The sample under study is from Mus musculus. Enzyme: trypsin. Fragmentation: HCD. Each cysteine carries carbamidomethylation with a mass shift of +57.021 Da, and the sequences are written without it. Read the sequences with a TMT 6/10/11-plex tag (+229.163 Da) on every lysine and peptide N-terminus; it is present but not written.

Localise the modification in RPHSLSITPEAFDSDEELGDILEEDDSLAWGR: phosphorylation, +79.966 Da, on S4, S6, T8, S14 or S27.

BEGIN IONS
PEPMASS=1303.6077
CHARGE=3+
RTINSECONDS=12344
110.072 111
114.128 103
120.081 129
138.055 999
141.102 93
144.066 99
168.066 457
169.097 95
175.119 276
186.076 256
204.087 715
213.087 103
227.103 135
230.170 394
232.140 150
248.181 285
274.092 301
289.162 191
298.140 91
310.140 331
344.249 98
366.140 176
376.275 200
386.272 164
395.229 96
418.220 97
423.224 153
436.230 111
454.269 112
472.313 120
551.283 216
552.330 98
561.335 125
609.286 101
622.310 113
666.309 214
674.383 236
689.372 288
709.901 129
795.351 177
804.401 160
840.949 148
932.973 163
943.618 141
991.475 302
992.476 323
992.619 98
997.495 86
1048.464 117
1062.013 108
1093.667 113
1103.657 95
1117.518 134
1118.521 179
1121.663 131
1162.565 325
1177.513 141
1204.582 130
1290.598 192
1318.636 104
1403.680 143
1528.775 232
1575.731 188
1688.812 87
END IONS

Evidence: b10²⁺ at 674.383, b13²⁺ at 840.949 and b8 at 1121.663. Fits S14. Does not fit T8. Putting the modification on S14 matches b10²⁺ at 674.383, b13²⁺ at 840.949 and b8 at 1121.663; putting it on S6 does not. Ion evidence (b10²⁺ at 674.383, b13²⁺ at 840.949 and b8 at 1121.663) fits S14, not S4. Position of the modification: S14. Written out: RPHSLSITPEAFDS[Phospho]DEELGDILEEDDSLAWGR.

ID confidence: very high
Assignments:
110.072,imm. H
120.081,imm. F
175.119,y1
230.170,cleaved tag
232.140,y2
298.140,int(PEA)
386.272,b1
418.220,y3
454.269,b6²⁺
552.330,b8-H2O²⁺
561.335,b8²⁺
674.383,b10²⁺
689.372,y6
709.901,b11²⁺
804.401,y7
840.949,b13²⁺
932.973,b15-H3PO4²⁺
997.495,b16-H3PO4²⁺
1048.464,y9
1062.013,b17-H3PO4²⁺
1093.667,a8
1103.657,b8-H2O
1121.663,b8
1177.513,y10
1204.582,b20-H3PO4²⁺
1290.598,y11
1403.680,y12
1575.731,y14
1688.812,y15